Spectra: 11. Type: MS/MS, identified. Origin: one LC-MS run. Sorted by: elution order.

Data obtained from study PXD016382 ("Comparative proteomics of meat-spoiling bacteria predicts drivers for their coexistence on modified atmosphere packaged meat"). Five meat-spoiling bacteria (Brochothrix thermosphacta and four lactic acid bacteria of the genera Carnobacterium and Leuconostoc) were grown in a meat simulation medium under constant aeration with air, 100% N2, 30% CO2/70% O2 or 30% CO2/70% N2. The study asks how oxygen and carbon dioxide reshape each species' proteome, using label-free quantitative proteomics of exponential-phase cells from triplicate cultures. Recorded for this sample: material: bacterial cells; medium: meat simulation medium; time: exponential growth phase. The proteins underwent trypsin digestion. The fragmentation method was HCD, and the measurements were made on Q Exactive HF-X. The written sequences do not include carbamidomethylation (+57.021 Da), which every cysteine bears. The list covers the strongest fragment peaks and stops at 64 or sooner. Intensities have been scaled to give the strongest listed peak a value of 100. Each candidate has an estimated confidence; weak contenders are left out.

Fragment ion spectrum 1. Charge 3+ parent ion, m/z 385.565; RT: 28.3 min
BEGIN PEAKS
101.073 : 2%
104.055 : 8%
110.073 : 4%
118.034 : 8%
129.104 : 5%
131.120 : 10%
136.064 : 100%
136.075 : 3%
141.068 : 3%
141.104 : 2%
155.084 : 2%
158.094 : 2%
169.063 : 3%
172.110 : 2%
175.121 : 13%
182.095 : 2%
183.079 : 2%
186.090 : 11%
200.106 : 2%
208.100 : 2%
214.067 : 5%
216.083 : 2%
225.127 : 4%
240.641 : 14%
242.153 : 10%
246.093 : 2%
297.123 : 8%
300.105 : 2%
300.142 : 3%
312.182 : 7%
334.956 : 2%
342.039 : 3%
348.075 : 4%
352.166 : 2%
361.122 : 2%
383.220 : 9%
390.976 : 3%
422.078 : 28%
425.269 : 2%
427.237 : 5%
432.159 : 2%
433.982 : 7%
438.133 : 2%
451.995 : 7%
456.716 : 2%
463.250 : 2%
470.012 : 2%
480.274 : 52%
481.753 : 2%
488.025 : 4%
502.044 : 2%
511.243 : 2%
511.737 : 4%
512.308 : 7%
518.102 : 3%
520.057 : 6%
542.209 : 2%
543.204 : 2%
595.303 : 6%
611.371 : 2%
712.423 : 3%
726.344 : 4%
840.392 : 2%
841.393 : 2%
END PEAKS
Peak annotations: 110.073 [immonium H] | 158.094 [y1-17] | 175.121 [y1] | 425.269 [y3] | 611.371 [y5] | 712.423 [y6]
Top hit: KSGGLTVSHLR, probable
Formula: C49H87N17O15 | Calculated monoisotopic mass: 1153.6568 Da | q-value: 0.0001 | Order not shown by the fragments: K1-L5, V7-S8, H9-L10

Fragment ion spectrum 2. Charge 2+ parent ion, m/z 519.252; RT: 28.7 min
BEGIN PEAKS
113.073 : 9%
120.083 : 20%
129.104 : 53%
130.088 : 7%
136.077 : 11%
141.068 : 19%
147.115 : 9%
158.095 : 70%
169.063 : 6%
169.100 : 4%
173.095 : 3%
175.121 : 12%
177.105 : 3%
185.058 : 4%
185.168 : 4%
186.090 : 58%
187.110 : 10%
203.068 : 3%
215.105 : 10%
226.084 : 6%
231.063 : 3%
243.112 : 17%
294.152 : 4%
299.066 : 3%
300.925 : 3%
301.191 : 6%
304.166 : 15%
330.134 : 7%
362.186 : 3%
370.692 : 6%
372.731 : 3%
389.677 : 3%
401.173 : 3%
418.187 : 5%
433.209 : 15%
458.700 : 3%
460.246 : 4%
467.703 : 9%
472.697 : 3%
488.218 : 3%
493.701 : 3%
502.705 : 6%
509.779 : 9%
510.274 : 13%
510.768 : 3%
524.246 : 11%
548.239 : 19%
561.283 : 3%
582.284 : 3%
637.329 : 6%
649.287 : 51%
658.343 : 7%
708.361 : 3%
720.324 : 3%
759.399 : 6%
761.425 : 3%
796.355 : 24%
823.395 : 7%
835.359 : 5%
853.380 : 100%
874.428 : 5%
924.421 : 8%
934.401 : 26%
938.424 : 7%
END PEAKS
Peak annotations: 129.104 [y1-18] | 130.088 [y1-17] | 147.115 [y1] | 187.110 [a2] | 215.105 [b2] | 294.152 [y2] | 330.134 [b3] | 401.173 [b4] | 460.246 [y4-64] | 524.246 [y4] | 637.329 [y5] | 708.361 [y6] | 759.399 [y7-64] | 823.395 [y7] | 874.428 [y8-64] | 938.424 [y8]
Top hit: VDDAITEM[Oxidation]K, probable
Formula: C42H72N10O18S | Calculated monoisotopic mass: 1036.4747 Da | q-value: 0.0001 | Source protein: Transporter substrate-binding domain-containing protein (RAK27_02715, A0AAW9K2A5) | Position in protein: 249-257 | Order not shown by the fragments: T6-E7
Apparently also in the isolation window: NAGFTDEER/2 at m/z 519.74, with 175.121 [y1] | 186.090 [b2] | 243.112 [b3] | 304.166 [y2] | 433.209 [y3] | 548.239 [y4] | 649.287 [y5] | 796.355 [y6] | 853.380 [y7] | 924.421 [y8]

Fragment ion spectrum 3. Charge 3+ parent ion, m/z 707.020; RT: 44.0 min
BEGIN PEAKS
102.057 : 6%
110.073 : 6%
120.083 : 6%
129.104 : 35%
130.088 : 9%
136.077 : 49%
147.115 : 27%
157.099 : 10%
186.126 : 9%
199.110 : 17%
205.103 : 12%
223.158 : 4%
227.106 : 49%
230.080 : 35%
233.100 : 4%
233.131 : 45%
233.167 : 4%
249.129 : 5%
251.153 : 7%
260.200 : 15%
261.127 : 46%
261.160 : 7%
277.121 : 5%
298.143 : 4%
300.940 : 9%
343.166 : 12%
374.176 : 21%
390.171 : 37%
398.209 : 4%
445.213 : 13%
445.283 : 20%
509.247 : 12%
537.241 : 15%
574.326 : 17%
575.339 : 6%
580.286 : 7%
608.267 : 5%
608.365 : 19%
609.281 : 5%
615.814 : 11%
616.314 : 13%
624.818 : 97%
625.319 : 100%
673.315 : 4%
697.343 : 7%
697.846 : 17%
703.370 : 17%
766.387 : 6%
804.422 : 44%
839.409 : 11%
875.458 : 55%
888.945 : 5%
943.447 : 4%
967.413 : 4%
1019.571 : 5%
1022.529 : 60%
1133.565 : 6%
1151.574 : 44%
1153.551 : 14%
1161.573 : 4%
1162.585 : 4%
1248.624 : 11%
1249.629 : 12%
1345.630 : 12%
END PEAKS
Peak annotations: 102.057 [immonium E] | 120.083 [immonium F] | 129.104 [y1-18] | 130.088 [y1-17] | 147.115 [y1] | 230.080 [b2] | 343.166 [b3] | 673.315 [y13^2] | 839.409 [y16^2] | 888.945 [y17^2] | 1345.630 [y13]
Top hit: DNIVFGKPEATDAEVEDAAK, probable
Formula: C91H143N23O35 | Calculated monoisotopic mass: 2118.0117 Da | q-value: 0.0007 | Source protein: ABC transporter ATP-binding protein (RAK27_02125, A0AAW9JZ84) | Position in protein: 443-462 | Order not shown by the fragments: D1-N2, F5-K7, P8-A19
Apparently also in the isolation window: YPEFATEEGQLK/2 at m/z 706.35, with 260.200 [y2] | 261.127 [b2] | 390.171 [b3] | 445.283 [y4] | 537.241 [b4] | 574.326 [y5] | 703.370 [y6] | 804.422 [y7] | 875.458 [y8] | 967.413 [b8] | 1022.529 [y9] | 1151.574 [y10] | 1248.624 [y11]

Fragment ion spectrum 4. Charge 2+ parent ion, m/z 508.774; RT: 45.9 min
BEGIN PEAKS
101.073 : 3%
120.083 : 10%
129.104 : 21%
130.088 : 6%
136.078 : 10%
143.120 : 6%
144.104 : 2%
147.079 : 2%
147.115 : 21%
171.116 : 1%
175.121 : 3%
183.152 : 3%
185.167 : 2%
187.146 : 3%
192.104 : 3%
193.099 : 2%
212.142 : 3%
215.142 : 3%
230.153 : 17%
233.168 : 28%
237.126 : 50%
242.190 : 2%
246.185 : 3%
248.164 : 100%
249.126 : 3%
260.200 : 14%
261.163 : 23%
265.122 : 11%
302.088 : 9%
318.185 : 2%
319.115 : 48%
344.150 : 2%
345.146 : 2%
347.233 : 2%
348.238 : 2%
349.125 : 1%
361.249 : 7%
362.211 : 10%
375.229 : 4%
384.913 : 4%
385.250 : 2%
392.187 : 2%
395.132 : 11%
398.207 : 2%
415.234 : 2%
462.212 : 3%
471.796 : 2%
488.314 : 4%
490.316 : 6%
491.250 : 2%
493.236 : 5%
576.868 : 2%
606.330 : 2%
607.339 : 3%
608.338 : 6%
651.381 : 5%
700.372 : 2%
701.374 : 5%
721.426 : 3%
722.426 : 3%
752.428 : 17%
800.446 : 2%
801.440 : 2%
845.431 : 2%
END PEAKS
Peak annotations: 129.104 [y1-18] | 130.088 [y1-17] | 136.078 [immonium Y] | 147.115 [y1] | 237.126 [a2] | 242.190 [y2-18] | 260.200 [y2] | 265.122 [b2] | 375.229 [y3] | 392.187 [internal YLD] | 488.314 [y4] | 493.236 [internal TYLD] | 651.381 [y5] | 752.428 [y6]
Top hit: TYTYLDLK, secure
Formula: C48H73N9O15 | Calculated monoisotopic mass: 1015.5226 Da | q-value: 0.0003 | Source protein: D-alanine--D-alanyl carrier protein ligase (dltA, A0AAW9K4U0) | Position in protein: 28-35 | Order not shown by the fragments: T1-Y2

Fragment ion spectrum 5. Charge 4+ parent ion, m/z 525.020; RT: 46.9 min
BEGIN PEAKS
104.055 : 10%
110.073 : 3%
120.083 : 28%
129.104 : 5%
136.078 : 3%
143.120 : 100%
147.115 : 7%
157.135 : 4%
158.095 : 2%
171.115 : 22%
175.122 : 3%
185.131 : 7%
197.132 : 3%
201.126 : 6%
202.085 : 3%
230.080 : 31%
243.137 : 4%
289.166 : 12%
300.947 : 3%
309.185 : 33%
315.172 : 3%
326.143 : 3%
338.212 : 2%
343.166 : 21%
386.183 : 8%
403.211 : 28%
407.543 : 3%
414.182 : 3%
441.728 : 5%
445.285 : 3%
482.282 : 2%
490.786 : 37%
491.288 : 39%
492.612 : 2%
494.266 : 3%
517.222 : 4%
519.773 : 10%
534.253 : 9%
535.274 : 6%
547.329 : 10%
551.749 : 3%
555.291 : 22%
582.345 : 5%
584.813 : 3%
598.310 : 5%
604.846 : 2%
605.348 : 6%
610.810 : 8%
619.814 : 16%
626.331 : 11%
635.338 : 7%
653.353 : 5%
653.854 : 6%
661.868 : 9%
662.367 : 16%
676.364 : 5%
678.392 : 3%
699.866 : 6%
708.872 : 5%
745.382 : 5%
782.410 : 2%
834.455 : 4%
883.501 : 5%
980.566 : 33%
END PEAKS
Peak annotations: 104.055 [immonium M] | 110.073 [immonium H] | 120.083 [immonium F] | 136.078 [immonium Y] | 157.135 [a2] | 158.095 [y1-17] | 175.122 [y1] | 185.131 [b2] | 289.166 [y3] | 386.183 [y4-17] | 403.211 [y4] | 517.222 [y5-17] | 534.253 [y5] | 535.274 [b9^2] | 584.813 [b10^2] | 626.331 [b11-18^2] | 635.338 [b11^2] | 699.866 [b12-18^2] | 708.872 [b12^2] | 782.410 [b13^2]
Top hit: IAETEKYPHVTFFMNGGR, secure
Formula: C95H141N25O27S | Calculated monoisotopic mass: 2096.0149 Da | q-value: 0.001 | Order not shown by the fragments: I1-A2, E3-H9

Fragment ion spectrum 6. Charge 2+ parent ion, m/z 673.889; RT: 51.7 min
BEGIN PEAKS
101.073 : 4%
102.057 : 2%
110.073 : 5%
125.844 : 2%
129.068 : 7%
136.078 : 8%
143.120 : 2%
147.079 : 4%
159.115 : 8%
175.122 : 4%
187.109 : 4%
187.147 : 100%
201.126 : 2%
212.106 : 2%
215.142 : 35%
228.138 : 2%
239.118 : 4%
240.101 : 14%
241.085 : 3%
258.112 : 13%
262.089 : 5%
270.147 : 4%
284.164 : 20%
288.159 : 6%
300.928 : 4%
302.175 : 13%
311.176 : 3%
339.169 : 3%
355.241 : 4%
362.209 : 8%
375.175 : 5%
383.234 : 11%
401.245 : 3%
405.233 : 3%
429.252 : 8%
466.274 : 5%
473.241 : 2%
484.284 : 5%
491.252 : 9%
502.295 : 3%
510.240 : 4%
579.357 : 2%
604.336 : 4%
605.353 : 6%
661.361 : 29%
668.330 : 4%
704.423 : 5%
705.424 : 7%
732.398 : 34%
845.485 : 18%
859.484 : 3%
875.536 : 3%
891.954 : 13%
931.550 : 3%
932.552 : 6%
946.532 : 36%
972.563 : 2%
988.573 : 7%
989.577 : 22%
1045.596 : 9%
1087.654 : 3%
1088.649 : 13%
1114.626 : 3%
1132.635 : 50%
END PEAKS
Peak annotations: 101.073 [internal AG-28] | 102.057 [immonium E] | 129.068 [internal AG] | 159.115 [internal SV-28] | 187.109 [internal SV] | 187.147 [a2] | 201.126 [y2-17] | 215.142 [b2] | 284.164 [b3-18] | 288.159 [y3-17] | 302.175 [b3] | 355.241 [internal LAGI] | 362.209 [y4] | 383.234 [b4-18] | 401.245 [b4] | 473.241 [y5-18] | 484.284 [b5-18] | 491.252 [y5] | 502.295 [b5] | 604.336 [y6] | 661.361 [y7] | 732.398 [y8] | 845.485 [y9] | 946.532 [y10] | 1045.596 [y11] | 1114.626 [y12-18] | 1132.635 [y12]
Top hit: TISVTLAGIEGSAK, secure
Formula: C58H103N15O21 | Calculated monoisotopic mass: 1345.7453 Da | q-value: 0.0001 | Source protein: Phosphoglucomutase (RAK27_08770, A0AAW9K4Y3) | Position in protein: 460-473 | Order not shown by the fragments: T1-I2, G11-K14
Apparently also in the isolation window: EQVGGGLVTVMVR/2 at m/z 672.88, with 175.122 [y1] | 258.112 [b2] | 405.233 [y3] | 605.353 [y5] | 704.423 [y6] | 931.550 [y9] | 988.573 [y10]

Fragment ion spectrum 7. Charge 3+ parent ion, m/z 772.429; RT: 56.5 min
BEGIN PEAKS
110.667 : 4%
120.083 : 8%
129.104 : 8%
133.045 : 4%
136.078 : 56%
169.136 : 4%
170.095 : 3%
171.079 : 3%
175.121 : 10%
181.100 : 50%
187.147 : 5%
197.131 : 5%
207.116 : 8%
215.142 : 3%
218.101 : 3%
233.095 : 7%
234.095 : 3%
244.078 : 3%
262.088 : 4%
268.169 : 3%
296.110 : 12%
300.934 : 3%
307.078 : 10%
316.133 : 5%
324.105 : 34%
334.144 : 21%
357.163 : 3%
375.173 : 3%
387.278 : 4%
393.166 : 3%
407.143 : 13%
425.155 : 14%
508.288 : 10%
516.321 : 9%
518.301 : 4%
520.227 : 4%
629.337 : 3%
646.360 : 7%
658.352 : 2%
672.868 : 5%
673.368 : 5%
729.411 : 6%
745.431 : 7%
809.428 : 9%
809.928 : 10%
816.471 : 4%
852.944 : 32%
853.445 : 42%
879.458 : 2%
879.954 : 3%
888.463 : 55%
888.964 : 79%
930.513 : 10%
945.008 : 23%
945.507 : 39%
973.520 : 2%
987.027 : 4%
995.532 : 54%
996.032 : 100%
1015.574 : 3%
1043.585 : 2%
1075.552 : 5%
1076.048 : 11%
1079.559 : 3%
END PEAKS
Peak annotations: 120.083 [immonium F] | 129.104 [y1-18] | 136.078 [immonium Y] | 518.301 [y5] | 629.337 [y6-17] | 646.360 [y6] | 745.431 [y7] | 816.471 [y8] | 930.513 [y9]
Top hit: IKYGLTQSFSFINAVQSANVK, probable
Formula: C106H167N27O31 | Calculated monoisotopic mass: 2314.2321 Da | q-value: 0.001 | Source protein: M3 family oligoendopeptidase (RAK27_06750, A0AAW9JS55) | Position in protein: 65-85 | Order not shown by the fragments: I1-I12, S17-K21

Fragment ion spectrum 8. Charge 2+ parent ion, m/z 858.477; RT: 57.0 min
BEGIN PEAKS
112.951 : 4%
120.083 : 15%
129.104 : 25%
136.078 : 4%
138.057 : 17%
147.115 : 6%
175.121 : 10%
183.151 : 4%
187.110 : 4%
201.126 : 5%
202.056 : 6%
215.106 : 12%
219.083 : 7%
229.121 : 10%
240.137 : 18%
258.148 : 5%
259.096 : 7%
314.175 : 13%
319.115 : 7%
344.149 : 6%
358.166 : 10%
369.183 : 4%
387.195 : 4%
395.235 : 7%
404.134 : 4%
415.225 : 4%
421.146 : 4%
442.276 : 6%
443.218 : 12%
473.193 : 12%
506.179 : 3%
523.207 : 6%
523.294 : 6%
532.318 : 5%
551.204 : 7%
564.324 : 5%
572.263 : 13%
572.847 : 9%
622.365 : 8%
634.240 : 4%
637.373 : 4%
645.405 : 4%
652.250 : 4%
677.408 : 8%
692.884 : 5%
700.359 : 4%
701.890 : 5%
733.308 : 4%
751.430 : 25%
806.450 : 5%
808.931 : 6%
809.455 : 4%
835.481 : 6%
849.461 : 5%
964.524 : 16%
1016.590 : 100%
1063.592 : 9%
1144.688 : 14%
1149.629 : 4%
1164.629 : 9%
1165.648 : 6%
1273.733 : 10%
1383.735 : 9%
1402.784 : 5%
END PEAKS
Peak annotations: 120.083 [immonium F] | 175.121 [y1] | 187.110 [a2] | 201.126 [internal VE-28] | 215.106 [b2] | 229.121 [internal VE] | 240.137 [internal EK-18] | 258.148 [internal EK] | 259.096 [internal EE] | 314.175 [b3] | 344.149 [internal DVE] | 358.166 [internal VEE] | 369.183 [internal EEK-18] | 387.195 [internal EEK] | 415.225 [a4] | 443.218 [b4] | 473.193 [internal DVEE] | 564.324 [y4] | 572.263 [b5] | 572.847 [y9^2] | 637.373 [y10^2] | 677.408 [y5] | 692.884 [y11-18^2] | 700.359 [b6] | 701.890 [y11^2] | 751.430 [y12^2] | 806.450 [y6] | 1016.590 [y8] | 1144.688 [y9] | 1273.733 [y10] | 1402.784 [y11]
Top hit: VDVEEKPLELFLER, secure
Formula: C78H126N18O25 | Calculated monoisotopic mass: 1714.9142 Da | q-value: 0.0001 | Source protein: YvlB/LiaX N-terminal domain-containing protein (RAK27_08825, A0AAW9JT34) | Position in protein: 149-162 | Order not shown by the fragments: V1-D2, P7-L8, F11-E13

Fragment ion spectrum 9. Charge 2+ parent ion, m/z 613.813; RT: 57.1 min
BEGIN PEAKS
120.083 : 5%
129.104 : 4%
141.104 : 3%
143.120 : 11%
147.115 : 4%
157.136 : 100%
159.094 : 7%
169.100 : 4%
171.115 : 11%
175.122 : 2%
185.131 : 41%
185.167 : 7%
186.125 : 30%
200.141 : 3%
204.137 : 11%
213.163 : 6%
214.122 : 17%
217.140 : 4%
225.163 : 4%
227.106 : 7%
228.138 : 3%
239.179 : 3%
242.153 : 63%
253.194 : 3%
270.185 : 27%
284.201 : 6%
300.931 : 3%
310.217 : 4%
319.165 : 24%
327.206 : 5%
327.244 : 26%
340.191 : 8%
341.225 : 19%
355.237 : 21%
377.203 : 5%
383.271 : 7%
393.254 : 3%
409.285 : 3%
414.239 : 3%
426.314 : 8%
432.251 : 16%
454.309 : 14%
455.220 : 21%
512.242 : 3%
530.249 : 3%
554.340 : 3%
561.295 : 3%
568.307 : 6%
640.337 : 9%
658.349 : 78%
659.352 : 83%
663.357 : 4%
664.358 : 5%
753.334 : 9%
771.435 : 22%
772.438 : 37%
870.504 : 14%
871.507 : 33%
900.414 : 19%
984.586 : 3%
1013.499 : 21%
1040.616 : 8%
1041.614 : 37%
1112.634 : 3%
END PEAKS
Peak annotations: 120.083 [immonium F] | 175.122 [y1] | 186.125 [a2] | 214.122 [b2] | 327.206 [b3] | 377.203 [y3] | 753.334 [y6] | 900.414 [y7] | 1013.499 [y8]
Top hit: NVLFNFDMAR, probable
Formula: C55H83N15O15S | Calculated monoisotopic mass: 1225.5914 Da | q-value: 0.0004 | Source protein: DNA primase (dnaG, A0AAW9JQV8) | Position in protein: 252-261 | Order not shown by the fragments: N1-V2, N5-D7, M8-A9

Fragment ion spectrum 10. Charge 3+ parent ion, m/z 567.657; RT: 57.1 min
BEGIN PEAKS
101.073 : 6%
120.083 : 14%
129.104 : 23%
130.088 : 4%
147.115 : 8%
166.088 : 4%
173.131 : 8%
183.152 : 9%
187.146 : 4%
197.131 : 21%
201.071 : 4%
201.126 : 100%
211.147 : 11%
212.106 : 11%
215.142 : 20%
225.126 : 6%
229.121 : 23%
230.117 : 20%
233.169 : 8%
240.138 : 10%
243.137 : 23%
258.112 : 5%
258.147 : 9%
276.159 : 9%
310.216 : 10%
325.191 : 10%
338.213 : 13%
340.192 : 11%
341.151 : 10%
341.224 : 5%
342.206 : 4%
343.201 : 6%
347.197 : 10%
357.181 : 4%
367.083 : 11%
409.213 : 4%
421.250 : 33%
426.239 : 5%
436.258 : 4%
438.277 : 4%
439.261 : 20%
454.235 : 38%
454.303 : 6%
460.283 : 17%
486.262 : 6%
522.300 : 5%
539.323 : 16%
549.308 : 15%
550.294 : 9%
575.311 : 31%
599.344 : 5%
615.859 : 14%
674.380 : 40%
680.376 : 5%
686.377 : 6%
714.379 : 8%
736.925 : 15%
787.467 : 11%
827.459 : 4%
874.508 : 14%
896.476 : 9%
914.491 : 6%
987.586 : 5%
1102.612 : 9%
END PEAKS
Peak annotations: 129.104 [y1-18] | 130.088 [y1-17] | 147.115 [y1] | 201.126 [a2] | 215.142 [internal IE-28] | 225.126 [internal IE-18] | 229.121 [b2] | 243.137 [internal IE] | 258.147 [y2-18] | 276.159 [y2] | 342.206 [b3] | 347.197 [y3] | 460.283 [y4] | 486.262 [internal IEKD] | 575.311 [y5] | 599.344 [b5] | 615.859 [y11^2] | 674.380 [y6] | 680.376 [y12^2] | 686.377 [a6] | 714.379 [b6] | 736.925 [y13^2] | 787.467 [y7] | 827.459 [b7] | 874.508 [y8] | 896.476 [b8-18] | 914.491 [b8] | 987.586 [y9] | 1102.612 [y10]
Top hit: DIIEKDLSIVDLAEK, secure
Formula: C75H129N17O27 | Calculated monoisotopic mass: 1699.9244 Da | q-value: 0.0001 | Source protein: Peptidase T (pepT, A0AAW9K0S3) | Position in protein: 326-340 | Order not shown by the fragments: D1-I2

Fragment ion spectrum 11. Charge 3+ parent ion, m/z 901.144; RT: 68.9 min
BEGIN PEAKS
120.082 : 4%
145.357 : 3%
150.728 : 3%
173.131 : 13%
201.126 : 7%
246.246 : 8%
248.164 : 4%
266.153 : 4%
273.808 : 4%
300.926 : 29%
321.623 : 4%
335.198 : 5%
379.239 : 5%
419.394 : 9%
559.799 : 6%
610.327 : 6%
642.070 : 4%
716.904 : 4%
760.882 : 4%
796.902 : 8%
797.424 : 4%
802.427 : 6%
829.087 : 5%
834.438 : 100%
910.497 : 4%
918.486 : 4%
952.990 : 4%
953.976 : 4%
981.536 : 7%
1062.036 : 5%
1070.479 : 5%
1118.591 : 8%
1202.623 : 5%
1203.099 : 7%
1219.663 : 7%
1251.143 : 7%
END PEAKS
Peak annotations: 173.131 [a2] | 201.126 [b2] | 248.164 [y2] | 266.153 [internal PPA] | 335.198 [y3] | 379.239 [internal PPAI] | 559.799 [y10^2] | 610.327 [y11^2] | 797.424 [y7] | 834.438 [y24^3] | 910.497 [y8] | 918.486 [y17^2] | 952.990 [b19^2] | 981.536 [y9] | 1062.036 [y20^2] | 1118.591 [y10] | 1202.623 [y23^2] | 1219.663 [y11] | 1251.143 [y24^2]
Top hit: TVPPAITADTGMDVLTHALEAYVSTK, probable
Formula: C119H193N29O40S | Calculated monoisotopic mass: 2700.3680 Da | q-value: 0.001 | Source protein: 1-propanol dehydrogenase PduQ (RAK27_04030, A0AAW9JT90) | Position in protein: 164-189 | Order not shown by the fragments: T1-V2, P4-I6, T7-D9, T10-L15, E20-V23, T25-K26